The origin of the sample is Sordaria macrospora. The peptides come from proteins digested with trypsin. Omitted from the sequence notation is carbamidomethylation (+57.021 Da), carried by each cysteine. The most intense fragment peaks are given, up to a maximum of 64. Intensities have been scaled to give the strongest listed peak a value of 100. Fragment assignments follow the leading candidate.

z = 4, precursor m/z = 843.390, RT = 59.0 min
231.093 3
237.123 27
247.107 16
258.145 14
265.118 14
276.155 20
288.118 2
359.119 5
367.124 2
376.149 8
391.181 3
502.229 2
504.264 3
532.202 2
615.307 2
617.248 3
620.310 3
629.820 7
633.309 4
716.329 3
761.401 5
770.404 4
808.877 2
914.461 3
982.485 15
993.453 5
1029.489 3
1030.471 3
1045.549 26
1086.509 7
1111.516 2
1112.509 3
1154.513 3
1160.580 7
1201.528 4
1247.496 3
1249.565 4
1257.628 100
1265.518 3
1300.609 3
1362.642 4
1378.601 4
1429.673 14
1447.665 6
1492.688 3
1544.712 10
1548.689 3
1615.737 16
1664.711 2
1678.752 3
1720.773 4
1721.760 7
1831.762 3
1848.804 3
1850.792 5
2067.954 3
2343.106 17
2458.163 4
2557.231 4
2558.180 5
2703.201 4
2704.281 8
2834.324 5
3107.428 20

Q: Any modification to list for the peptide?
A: Negative.

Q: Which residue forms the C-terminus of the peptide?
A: Lysine, symbol K.

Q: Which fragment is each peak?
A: a2 at 237.123, b2-18 at 247.107, y2-18 at 258.145, b2 at 265.118, y2 at 276.155, internal-TEG at 288.118, internal-ADGD at 359.119, b3-18 at 376.149, y3 at 391.181, y4 at 504.264, y12-18^2 at 620.310, y5 at 633.309, y6 at 761.401, y10 at 1045.549, y11 at 1160.580, y12 at 1257.628, y14 at 1429.673, y15 at 1544.712, y16 at 1615.737, y20-18 at 2067.954, y22 at 2343.106, y23 at 2458.163, y24 at 2557.231, y25 at 2704.281

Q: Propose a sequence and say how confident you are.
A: YTEGSEFVDTREDLIADGDPDGGGLKELDEK (secure)

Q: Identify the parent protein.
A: OBG-type G domain-containing protein (SMACR_06550, A0A8S8ZW52), residues 271 to 301.